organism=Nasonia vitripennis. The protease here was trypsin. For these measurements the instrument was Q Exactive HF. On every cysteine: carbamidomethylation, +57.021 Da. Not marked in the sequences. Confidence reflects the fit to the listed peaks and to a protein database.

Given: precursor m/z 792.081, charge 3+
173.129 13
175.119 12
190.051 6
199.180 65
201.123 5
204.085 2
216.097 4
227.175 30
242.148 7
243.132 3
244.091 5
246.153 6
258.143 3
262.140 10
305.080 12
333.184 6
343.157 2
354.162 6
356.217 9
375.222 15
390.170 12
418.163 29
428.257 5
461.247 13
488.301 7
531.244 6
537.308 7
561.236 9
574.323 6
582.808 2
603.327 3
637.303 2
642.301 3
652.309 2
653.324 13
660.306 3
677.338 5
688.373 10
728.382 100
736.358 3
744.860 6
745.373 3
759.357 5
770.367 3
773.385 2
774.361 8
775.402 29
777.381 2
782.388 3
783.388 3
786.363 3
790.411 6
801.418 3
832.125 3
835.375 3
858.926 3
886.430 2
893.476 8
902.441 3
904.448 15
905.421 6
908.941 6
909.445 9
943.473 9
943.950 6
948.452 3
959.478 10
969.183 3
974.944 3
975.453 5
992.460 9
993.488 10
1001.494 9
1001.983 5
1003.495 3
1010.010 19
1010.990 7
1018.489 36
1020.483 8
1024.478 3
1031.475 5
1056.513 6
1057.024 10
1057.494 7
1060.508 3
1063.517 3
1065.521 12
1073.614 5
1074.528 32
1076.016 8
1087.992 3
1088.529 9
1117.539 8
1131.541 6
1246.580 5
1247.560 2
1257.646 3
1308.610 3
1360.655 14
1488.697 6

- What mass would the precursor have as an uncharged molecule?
  It comes to 2373.221 Da, via (m/z − 1.00728) × 3.

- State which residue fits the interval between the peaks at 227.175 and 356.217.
  The gap comes to 129.042. The residue that fits is glutamate (E), residue mass 129.043.

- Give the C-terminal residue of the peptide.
  Arginine [R].

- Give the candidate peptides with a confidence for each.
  {"LIETTTNLKNEVNESNIQSAR": "firm, 99%"}

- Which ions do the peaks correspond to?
  175.119 [y1], 199.180 [a2], 216.097 [internal-TN], 227.175 [b2], 242.148 [internal-IQ], 243.132 [internal-IE], 244.091 [internal-NE], 246.153 [y2], 333.184 [y3], 343.157 [internal-NEV], 356.217 [b3], 461.247 [y4], 574.323 [y5], 688.373 [y6], 736.358 [y13-NH3 2+], 744.860 [y13 2+], 775.402 [y7], 801.418 [y14 2+], 886.430 [y8-H2O], 904.448 [y8], 959.478 [y17 2+], 1001.494 [y18-NH3 2+], 1010.010 [y18 2+], 1018.489 [y9], 1056.513 [b19-NH3 2+], 1065.521 [y19-H2O 2+], 1074.528 [y19 2+], 1117.539 [y10], 1246.580 [y11], 1257.646 [b11], 1360.655 [y12]

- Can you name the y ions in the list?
  y1, y2, y3, y4, y5, y6, y7, y8, y9, y10, y11, y12, y13, y14, y17, y18 and y19.